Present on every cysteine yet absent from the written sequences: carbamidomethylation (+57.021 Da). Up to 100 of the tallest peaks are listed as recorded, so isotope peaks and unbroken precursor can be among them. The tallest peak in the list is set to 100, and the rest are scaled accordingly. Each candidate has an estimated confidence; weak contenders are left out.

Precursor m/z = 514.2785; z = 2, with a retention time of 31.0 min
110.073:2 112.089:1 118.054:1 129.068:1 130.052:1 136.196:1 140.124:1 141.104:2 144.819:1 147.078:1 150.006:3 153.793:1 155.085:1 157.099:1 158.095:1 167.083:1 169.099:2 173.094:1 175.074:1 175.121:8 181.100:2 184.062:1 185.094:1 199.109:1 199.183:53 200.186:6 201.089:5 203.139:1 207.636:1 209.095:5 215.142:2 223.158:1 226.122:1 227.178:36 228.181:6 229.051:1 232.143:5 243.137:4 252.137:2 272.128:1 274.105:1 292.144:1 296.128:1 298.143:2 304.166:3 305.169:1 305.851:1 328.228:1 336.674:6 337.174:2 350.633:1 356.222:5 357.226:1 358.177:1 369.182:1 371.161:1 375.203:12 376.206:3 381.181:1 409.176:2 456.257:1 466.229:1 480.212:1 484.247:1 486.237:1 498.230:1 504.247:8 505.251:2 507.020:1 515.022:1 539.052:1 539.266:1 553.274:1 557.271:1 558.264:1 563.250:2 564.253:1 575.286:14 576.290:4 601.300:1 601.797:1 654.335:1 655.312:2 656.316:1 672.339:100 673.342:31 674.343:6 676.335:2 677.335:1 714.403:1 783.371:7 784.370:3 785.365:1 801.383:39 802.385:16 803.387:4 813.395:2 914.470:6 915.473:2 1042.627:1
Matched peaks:
175.121: y1 +R
304.166: y2 +E
375.203: y3 +A
504.247: y4 +E
575.286: y5 +A
672.339: y6 +P
336.674: y6²⁺
801.383: y7 +E
914.470: y8 +L
227.178: b2 +LL
356.222: b3 +E
158.095: y1-NH3
358.177: y3-NH3
486.237: y4-H2O
557.271: y5-H2O
558.264: y5-NH3
654.335: y6-H2O
655.312: y6-NH3
783.371: y7-H2O
199.183: a2
328.228: a3
141.104: int. PA-CO
169.099: int. PA
173.094: int. AE-CO
201.089: int. AE
215.142: int. LE-CO
243.137: int. LE
272.128: int. AEA
298.143: int. EPA
369.182: int. PAEA
112.089: imm R-NH3
200.186: a2 iso1
228.181: b2 iso1
305.169: y2 iso1
337.174: y6²⁺ iso1
357.226: b3 iso1
376.206: y3 iso1
505.251: y4 iso1
576.290: y5 iso1
656.316: y6-NH3 iso1
673.342: y6 iso1
674.343: y6 iso2
784.370: y7-H2O iso1
802.385: y7 iso1
803.387: y7 iso2
915.473: y8 iso1
Proposed sequence: LLEPAEAER
Estimated confidence: very high, 99%
Mass error: +7.7 ppm
Share of listed intensity explained: 89%
Bonds covered: 8 of 8
Taxon: Homo sapiens
Precursor neutral mass: 1026.542 Da
Residues the ladder does not order: none

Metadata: The sample is from Homo sapiens. Spectra were acquired by HCD fragmentation.